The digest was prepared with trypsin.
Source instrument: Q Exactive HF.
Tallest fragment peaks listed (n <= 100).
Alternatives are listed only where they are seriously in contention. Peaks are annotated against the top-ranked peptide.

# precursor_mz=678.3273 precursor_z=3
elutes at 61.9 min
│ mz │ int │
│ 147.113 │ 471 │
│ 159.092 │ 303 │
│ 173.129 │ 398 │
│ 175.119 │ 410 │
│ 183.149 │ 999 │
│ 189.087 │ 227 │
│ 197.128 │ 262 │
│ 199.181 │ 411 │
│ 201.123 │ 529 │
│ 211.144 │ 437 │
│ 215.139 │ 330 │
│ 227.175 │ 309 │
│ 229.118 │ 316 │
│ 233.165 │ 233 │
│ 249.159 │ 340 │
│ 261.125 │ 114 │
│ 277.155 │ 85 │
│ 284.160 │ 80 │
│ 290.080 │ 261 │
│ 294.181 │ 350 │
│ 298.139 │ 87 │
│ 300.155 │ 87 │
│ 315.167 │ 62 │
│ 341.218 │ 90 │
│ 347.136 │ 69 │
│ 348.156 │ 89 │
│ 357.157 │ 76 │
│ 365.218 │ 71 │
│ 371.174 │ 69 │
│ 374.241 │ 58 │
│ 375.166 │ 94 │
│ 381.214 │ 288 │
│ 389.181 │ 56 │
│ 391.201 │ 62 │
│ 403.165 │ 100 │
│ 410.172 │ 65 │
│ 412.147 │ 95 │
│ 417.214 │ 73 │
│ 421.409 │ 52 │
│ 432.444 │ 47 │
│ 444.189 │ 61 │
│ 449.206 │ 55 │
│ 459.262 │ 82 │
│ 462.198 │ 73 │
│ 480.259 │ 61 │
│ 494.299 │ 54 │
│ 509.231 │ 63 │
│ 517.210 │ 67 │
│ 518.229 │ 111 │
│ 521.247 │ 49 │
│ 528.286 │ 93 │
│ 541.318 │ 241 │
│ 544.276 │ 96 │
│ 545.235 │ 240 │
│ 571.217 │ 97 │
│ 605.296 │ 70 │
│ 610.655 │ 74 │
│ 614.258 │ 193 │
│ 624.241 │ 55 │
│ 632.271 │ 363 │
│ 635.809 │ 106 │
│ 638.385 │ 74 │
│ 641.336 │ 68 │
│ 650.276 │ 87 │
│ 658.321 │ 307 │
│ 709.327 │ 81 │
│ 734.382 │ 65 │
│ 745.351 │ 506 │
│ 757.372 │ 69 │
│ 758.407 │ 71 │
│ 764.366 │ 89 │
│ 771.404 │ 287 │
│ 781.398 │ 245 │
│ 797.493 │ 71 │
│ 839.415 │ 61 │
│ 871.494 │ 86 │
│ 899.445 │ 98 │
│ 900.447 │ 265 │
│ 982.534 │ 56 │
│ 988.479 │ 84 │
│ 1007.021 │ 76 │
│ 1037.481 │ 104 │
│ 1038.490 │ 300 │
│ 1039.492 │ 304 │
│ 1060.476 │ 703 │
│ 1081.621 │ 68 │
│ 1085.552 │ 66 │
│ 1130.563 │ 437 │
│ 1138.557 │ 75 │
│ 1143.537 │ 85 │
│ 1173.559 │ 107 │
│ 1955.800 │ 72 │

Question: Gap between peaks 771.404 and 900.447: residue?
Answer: Peak-to-peak difference 129.043; matches glutamate (E), residue mass 129.043.

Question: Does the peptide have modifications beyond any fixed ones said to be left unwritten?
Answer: Affirmative: carbamidomethylation on C10.

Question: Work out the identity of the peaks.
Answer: y1 at 147.11; y2-NH3 at 277.16; y2 at 294.18; int(PYS) at 348.16; b3-H2O at 357.16; int(PIC(+57.02)) at 371.17; b3 at 375.17; y3 at 381.21; int(INY) at 391.20; int(IC(+57.02)E) at 403.17; b4-H2O at 444.19; int(PYST) at 449.21; b4 at 462.20; int(C(+57.02)EIN) at 517.21; y4 at 544.28; b5-H2O at 545.24; b6-H2O at 632.27; y10++ at 635.81; b6 at 650.28; y5 at 658.32; b7-H2O at 745.35; y6 at 771.40; y7 at 900.45; y8 at 1060.48; y9 at 1173.56

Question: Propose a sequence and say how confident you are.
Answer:
  NPYSTSIPIC(+57.02)EINYSFK | firm